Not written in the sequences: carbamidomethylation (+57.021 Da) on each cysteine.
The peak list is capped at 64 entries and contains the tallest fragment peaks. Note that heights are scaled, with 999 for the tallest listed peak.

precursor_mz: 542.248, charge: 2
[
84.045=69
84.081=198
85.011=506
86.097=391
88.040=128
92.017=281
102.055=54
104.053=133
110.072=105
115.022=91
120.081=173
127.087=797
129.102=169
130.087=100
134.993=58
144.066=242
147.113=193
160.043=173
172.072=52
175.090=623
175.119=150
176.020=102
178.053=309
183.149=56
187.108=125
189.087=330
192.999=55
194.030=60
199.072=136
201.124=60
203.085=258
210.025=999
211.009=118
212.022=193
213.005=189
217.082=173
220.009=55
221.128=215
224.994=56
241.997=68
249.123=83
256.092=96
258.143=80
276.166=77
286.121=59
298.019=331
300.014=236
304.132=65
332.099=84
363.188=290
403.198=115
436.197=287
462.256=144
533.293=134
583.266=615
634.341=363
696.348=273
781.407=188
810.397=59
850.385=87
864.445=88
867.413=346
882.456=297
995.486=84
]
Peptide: DTGNLFCTR (confident, 99%)
Modified residues: only the fixed ones | Molecular formula: C44H70N14O16S | Calculated monoisotopic mass: 1082.4815 Da | Matched intensity: 26% | Protein match: Desmocollin-3 (DSC3, Q14574) | Residues: 191-199 | Observed mass: 1082.481 Da | Residues whose order the peaks leave open: D1-T2
Labelled peaks:
imm(L/I)	86.10
a1	88.04
imm(F)	120.08
y1	175.12
a2	189.09
b2-H2O	199.07
b2	217.08
b3-H2O	256.09
y2	276.17
y3	436.20
y4	583.27
y5	696.35
y6	810.40
y7-NH3	850.39
y7	867.41

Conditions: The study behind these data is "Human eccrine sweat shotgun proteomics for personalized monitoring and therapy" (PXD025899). The sample derives from Homo sapiens. Sample details: material: eccrine sweat; clinical group: healthy. Enzyme: trypsin. Which instrument? Q Exactive Plus. Processing: isotope clusters collapsed and converted to charge 1; other peaks left as measured.